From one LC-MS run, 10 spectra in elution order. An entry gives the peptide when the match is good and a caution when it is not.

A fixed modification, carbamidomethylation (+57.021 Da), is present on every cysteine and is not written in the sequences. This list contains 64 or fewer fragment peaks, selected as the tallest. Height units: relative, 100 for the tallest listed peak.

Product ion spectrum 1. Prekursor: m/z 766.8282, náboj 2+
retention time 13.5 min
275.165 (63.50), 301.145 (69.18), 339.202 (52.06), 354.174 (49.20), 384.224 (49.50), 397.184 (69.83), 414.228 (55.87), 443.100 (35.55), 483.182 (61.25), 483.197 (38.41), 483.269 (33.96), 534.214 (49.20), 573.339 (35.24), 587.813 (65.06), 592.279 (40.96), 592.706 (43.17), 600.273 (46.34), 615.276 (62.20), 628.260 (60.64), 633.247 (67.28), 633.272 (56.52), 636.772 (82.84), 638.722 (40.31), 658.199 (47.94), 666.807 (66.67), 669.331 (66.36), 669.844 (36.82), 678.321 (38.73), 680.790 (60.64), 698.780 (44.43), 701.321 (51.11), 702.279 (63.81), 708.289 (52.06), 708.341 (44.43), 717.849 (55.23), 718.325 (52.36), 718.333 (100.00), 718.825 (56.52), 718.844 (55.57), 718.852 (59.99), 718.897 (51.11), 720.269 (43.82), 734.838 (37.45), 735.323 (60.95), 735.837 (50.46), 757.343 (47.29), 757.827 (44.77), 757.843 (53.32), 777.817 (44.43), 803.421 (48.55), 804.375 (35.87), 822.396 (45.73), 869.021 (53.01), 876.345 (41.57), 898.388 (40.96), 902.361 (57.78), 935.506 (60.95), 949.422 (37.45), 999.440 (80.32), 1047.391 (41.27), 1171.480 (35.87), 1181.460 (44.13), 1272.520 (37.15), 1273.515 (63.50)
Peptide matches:
  LM(ox)TGDTY(ph)TAHAGAK (90%)
Precursor neutral mass: 1531.642 Da
Annotation:
- 636.772: y12++
- 999.440: y9
- 628.260: y12-NH3++
- 717.849: precursor-H3PO4++
- 534.214: b5
- 757.827: precursor-H2O++
- 898.388: y8
- 1272.520: y12
- 1171.480: y11
- 483.269: y5

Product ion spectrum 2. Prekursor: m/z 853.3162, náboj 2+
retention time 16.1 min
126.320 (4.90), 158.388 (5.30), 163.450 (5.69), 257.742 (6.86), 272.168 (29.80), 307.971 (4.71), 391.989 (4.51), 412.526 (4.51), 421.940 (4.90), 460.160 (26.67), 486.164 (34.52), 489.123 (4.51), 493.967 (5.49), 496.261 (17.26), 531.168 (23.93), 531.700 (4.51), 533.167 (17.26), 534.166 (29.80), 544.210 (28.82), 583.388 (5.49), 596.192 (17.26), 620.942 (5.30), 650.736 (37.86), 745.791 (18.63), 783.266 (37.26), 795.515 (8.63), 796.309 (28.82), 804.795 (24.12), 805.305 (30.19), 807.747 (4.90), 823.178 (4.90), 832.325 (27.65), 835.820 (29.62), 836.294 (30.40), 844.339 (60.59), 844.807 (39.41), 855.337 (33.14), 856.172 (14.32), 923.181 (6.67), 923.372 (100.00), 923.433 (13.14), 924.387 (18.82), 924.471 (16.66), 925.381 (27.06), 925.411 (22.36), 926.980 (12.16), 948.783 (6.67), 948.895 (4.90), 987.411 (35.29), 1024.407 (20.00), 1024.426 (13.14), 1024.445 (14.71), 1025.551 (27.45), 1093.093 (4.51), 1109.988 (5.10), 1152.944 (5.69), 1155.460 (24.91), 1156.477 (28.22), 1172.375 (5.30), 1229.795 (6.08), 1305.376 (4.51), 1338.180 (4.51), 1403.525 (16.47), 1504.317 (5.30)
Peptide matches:
  DTSSCMTPY(ph)SHSPR (85%)
  something else (15%)
Precursor neutral mass: 1704.618 Da
Annotation:
- 923.372: y7
- 844.807: precursor-NH3++
- 783.266: b7
- 272.168: y2
- 1155.460: y9
- 496.261: y4
- 533.167: b5-H2O
- 1024.426: y8

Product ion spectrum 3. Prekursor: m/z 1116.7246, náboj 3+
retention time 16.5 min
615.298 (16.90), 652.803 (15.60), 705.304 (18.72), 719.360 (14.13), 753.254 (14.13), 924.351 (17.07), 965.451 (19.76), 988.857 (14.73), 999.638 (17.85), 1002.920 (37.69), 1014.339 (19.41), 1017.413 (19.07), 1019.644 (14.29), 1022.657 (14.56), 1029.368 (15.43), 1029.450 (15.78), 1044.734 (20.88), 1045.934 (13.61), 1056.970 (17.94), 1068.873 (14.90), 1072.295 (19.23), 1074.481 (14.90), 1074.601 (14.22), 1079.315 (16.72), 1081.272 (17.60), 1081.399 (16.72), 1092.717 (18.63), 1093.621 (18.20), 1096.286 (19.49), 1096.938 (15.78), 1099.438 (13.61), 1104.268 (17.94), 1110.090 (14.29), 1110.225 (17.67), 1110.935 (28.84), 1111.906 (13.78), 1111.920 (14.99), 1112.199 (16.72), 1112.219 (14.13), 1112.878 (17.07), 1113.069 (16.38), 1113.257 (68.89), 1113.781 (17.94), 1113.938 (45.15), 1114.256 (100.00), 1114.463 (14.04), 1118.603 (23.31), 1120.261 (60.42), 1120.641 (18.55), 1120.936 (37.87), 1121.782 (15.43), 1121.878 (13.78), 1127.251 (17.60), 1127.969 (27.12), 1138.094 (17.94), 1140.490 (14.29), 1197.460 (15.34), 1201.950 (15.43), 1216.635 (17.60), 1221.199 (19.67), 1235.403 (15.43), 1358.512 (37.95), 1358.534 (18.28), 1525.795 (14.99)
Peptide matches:
  IEKEDDS(ph)EGEESEEEEEGEEEGS(ph)ESESR (15%)
  IEKEDDS(ph)EGEESEEEEEGEEEGSES(ph)ESR (10%)
  IEKEDDS(ph)EGEESEEEEEGEEEGSESES(ph)R (5%)
  IEKEDDS(ph)EGEES(ph)EEEEEGEEEGSESESR (5%)
  something else (65%)
Same sequence; the site is what is uncertain.
Precursor neutral mass: 3347.152 Da
Annotation, assuming the first:
- 615.298: b5
- 1081.399: b19-H3PO4++
- 1068.873: y18++
- 1114.463: b10-H3PO4
- 1121.878: b19-NH3++

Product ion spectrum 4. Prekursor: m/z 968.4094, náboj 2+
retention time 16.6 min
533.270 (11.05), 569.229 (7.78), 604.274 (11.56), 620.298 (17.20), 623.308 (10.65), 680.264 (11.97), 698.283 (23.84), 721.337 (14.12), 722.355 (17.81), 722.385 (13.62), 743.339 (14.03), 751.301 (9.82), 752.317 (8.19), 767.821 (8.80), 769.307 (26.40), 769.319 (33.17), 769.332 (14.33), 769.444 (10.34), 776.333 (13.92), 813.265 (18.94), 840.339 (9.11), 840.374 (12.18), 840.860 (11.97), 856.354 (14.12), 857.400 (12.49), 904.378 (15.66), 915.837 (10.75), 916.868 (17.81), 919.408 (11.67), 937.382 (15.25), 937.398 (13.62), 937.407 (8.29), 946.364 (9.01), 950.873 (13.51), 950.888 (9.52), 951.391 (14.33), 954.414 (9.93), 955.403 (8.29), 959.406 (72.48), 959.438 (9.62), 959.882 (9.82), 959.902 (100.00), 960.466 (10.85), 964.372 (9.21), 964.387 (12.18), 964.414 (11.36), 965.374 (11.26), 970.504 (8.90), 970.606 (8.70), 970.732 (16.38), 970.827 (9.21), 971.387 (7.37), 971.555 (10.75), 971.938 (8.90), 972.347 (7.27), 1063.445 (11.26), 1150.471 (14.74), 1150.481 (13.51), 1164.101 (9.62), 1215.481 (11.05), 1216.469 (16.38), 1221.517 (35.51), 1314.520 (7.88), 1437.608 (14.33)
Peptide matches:
  QQEGGSQASVY(ph)TSATEGR (99%)
Precursor neutral mass: 1934.804 Da
Annotation:
- 959.902: precursor-NH3++
- 959.406: precursor-H2O++
- 1221.517: y11
- 769.307: b8-NH3
- 698.283: b7-NH3
- 620.298: y6
- 904.378: y17++
- 721.337: y7
- 856.354: b9-NH3
- 1150.481: y10
- 919.408: precursor-H3PO4++
- 1063.445: y9
- 533.270: y5
- 1215.481: b11
- 954.414: b10-H2O
- 964.372: y8
- 840.339: y16++
- 946.364: y8-H2O
- 955.403: b10-NH3
- 569.229: b6-H2O

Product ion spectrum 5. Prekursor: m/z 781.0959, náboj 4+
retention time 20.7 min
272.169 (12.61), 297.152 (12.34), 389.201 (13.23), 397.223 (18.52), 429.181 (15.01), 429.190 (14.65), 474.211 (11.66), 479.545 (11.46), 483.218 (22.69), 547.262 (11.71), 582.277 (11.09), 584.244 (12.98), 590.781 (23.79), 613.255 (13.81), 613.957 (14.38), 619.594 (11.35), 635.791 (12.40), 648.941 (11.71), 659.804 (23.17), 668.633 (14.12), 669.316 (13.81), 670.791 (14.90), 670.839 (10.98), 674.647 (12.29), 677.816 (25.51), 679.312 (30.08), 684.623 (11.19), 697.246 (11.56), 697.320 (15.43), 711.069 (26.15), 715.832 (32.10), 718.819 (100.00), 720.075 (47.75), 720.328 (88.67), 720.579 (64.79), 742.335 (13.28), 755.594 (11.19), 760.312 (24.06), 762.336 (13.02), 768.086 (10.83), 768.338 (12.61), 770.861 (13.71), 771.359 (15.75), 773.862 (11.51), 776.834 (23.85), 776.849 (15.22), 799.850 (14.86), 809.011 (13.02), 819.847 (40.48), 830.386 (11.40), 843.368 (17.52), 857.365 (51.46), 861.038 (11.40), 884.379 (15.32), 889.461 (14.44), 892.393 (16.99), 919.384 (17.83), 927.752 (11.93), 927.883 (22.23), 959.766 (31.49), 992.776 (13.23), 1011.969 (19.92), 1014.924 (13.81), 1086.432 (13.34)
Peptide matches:
  EDPQARPLEGSSSEDSPPEGQAPPSHS(ph)PR (75%)
  EDPQARPLEGSSSEDSPPEGQAPPS(ph)HSPR (15%)
Same sequence; the site is what is uncertain.
Precursor neutral mass: 3120.354 Da
Annotation, assuming the first:
- 718.819: y13++
- 720.328: y27++++ isotope
- 720.579: y27++++ 2nd isotope
- 857.365: y7
- 720.075: y27++++
- 819.847: y15++
- 959.766: y27+++
- 679.312: b6-H2O
- 677.816: b13++
- 760.312: y6
- 776.834: precursor-NH3++++
- 590.781: b11++
- 483.218: internal-PEGQA
- 927.883: y17++
- 919.384: y17-NH3++
- 843.368: b16++
- 771.359: y15-H3PO4++ isotope
- 697.320: b6
- 884.379: y16++
- 799.850: b15++
- 429.190: y7++
- 889.461: b8-H2O
- 613.255: y11-NH3++
- 1014.924: y19++
- 770.861: y15-H3PO4++
- 742.335: b14++
- 762.336: y14++
- 809.011: y23+++
- 272.169: y2
- 547.262: b10++
- 479.545: y13+++
- 861.038: y24+++
- 582.277: b11-NH3++

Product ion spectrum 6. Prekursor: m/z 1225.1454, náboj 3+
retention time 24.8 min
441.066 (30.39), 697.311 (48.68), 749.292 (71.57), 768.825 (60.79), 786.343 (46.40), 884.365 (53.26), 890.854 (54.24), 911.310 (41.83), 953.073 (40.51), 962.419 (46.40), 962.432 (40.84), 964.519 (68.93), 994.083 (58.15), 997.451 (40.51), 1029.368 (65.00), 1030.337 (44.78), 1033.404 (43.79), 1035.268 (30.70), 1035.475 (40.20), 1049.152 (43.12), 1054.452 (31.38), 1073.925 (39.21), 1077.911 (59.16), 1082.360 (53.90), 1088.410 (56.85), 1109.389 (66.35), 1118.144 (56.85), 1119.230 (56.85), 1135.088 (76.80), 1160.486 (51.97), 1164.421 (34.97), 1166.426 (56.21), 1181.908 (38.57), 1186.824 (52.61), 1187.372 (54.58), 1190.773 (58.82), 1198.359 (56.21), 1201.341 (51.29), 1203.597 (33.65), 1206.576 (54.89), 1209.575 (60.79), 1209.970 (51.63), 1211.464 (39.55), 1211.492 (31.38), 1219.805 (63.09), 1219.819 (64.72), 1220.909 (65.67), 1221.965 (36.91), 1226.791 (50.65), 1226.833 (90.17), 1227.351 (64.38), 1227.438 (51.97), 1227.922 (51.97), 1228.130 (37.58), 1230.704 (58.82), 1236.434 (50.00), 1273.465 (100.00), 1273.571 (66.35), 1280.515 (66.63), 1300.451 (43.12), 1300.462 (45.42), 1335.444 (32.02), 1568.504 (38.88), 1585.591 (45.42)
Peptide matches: unknown
Precursor neutral mass: 3672.414 Da

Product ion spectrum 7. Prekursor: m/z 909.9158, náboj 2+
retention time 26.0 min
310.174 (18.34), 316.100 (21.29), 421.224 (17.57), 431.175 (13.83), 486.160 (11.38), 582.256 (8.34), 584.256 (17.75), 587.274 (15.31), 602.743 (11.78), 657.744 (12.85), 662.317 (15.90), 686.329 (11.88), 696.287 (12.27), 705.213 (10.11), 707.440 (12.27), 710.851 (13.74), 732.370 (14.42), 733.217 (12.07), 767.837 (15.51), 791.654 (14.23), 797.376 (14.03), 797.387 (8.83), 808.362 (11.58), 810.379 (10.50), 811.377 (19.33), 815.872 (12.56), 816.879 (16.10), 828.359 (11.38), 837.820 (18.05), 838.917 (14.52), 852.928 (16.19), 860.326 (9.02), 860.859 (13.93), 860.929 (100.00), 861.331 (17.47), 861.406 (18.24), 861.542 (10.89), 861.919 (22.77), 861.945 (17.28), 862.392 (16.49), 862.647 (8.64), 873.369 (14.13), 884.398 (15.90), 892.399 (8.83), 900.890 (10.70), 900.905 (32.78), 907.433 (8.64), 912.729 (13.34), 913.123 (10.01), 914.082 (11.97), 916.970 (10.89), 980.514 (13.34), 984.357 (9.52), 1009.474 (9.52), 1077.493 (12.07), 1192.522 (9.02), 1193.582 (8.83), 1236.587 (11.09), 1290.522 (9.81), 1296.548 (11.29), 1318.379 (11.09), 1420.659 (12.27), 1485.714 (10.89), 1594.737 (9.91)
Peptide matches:
  SHSSPSLNPDTS(ph)PITAK (80%)
  SHSSPSLNPDT(ph)SPITAK (10%)
  SHSSPSLNPDTSPIT(ph)AK (5%)
Same sequence; the site is what is uncertain.
Precursor neutral mass: 1817.817 Da
Annotation, assuming the first:
- 860.929: precursor-H3PO4++
- 900.905: precursor-H2O++
- 662.317: y12++
- 797.376: y7
- 710.851: y13++
- 1420.659: y13
- 828.359: b16-NH3++
- 1236.587: y11
- 810.379: b8
- 1594.737: y15
- 1290.522: b12
- 1009.474: y9
- 1192.522: b12-H3PO4
- 907.433: b9

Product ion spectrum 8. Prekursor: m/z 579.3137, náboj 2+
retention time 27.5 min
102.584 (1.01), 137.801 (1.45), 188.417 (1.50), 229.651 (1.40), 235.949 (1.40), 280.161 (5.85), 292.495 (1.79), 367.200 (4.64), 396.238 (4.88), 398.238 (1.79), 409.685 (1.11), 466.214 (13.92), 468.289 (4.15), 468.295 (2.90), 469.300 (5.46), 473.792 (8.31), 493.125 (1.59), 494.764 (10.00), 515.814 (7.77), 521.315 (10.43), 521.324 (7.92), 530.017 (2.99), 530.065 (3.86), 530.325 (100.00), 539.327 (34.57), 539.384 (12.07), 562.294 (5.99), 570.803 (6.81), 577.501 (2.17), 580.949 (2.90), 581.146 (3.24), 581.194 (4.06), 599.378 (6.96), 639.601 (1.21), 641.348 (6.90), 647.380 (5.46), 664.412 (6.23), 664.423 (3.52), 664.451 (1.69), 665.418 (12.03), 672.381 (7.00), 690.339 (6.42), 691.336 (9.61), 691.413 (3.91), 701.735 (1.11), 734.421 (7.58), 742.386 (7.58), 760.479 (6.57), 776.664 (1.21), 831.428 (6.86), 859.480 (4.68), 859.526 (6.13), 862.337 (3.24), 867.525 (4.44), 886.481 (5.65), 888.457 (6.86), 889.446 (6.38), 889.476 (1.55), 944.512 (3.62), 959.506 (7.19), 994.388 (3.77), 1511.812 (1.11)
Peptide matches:
  GRLS(ph)PVPVPR (90%)
Precursor neutral mass: 1156.613 Da
Annotation:
- 530.325: precursor-H3PO4++
- 831.428: y7
- 570.803: precursor-NH3++
- 690.339: b6
- 664.412: y6
- 647.380: y6-NH3
- 396.238: b4-H3PO4
- 944.512: y8
- 468.295: y4

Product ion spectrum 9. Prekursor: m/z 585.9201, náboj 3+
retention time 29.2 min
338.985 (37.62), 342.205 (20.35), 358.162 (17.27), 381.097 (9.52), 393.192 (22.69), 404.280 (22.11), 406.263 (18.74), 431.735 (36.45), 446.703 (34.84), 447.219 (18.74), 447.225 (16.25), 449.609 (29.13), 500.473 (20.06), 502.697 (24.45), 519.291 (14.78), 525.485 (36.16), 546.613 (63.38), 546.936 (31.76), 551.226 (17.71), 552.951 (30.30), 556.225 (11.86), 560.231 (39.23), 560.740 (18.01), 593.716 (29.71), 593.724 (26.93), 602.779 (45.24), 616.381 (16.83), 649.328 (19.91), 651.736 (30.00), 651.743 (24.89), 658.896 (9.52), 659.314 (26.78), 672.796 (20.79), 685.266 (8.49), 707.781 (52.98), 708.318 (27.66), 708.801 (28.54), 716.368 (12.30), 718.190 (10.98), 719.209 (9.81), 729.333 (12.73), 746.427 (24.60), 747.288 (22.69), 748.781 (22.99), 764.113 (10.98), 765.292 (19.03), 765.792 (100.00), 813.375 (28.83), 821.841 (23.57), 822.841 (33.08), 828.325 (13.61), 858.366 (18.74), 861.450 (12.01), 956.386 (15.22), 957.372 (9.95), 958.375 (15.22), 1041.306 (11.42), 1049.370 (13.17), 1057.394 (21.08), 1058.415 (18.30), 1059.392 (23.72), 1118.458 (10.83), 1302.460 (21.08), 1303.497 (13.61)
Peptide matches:
  LLDIDETEY(ph)HADGGK (85%)
  something else (15%)
Precursor neutral mass: 1754.738 Da
Annotation:
- 707.781: y12++
- 593.724: y10++
- 821.841: y14++
- 1057.394: y9
- 342.205: b3
- 765.292: y13++
- 447.219: y5

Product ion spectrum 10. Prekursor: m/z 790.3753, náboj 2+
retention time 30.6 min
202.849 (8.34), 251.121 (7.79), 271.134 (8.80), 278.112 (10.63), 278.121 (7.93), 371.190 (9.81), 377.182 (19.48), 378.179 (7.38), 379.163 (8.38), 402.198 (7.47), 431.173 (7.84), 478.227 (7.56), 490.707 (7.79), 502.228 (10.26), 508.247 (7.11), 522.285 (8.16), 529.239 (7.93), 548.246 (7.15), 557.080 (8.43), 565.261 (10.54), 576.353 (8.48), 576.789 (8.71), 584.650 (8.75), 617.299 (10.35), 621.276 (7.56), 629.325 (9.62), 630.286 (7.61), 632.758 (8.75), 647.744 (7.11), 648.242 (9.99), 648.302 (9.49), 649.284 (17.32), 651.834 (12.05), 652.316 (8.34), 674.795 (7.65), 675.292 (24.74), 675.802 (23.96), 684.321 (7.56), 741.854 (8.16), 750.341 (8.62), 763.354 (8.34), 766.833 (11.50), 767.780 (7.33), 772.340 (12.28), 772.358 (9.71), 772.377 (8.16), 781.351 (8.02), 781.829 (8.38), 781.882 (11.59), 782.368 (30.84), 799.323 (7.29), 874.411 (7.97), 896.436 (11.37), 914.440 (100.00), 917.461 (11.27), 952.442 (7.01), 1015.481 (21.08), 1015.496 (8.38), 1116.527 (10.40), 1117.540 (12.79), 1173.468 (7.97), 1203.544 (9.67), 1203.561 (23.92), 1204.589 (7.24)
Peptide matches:
  YNVSTTPY(ph)LQSVK (99%)
Precursor neutral mass: 1578.736 Da
Annotation:
- 914.440: y7
- 1203.561: y10
- 1015.481: y8
- 377.182: b3
- 649.284: b6-NH3
- 1117.540: y9 isotope
- 896.436: y7-H2O
- 278.112: b2
- 565.261: b5
- 1116.527: y9
- 648.302: b6-H2O
- 763.354: b7
- 402.198: internal-NVST
- 508.247: y8++

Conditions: Sample organism: Homo sapiens. Sample details: strain: HEK293T; material: cell lysate; extract: TiO2 phosphopeptide enrichment. The digesting enzyme was trypsin.